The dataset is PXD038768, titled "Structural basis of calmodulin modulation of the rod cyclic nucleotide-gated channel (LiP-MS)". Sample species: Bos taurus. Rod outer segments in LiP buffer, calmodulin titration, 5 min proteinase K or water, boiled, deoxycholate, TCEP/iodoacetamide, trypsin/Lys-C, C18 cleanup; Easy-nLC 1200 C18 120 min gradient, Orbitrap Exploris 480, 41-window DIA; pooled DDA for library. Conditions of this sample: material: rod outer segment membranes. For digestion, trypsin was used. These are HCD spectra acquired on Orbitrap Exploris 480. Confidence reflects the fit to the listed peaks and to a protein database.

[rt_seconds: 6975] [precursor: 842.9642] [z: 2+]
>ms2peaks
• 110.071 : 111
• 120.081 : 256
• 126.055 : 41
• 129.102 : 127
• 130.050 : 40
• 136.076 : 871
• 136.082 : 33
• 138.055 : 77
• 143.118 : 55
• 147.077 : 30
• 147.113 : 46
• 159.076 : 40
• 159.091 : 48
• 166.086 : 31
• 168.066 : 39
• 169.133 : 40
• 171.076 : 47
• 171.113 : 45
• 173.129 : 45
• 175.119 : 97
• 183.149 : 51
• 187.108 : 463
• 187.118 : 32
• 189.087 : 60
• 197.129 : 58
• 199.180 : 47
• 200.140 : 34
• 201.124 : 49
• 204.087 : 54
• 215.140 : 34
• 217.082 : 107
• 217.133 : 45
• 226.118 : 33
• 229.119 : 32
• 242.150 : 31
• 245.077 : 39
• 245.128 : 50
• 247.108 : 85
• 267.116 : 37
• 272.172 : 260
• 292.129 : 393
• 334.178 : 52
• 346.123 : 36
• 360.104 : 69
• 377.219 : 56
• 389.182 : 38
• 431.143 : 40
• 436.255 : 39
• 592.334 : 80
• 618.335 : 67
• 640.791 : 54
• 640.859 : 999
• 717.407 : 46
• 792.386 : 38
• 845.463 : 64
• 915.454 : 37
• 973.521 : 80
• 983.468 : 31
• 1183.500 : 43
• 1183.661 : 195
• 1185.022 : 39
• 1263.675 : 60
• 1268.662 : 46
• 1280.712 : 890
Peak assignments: y1 +R 175.119 | y2 +P 272.172 | y5 +FQA 618.335 | y6 +V 717.407 | y7 +Q 845.463 | y8 +Q 973.521 | y10 +PL 1183.661 | y10++ 592.334 | y11 +P 1280.712 | y11++ 640.859 | b3 +GAY 292.129 | y11-NH3 1263.675 | int(LQ) 242.150 | int(PPLQ) 436.255 | immonium F 120.081 | immonium Y 136.076
Peptide: GAYLPPLQQVFQAPR (confidence 0.99)
Modifications: none
Precursor mass error: +2.5 ppm
Intensity explained: 61%
Bond coverage: 9 of 14
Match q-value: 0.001
Protein: Protein argonaute-1 (AGO1, A0AAA9T6L5)
Location: 109-123
Measured neutral mass: 1683.914 Da
Termini: one end was not made by the enzyme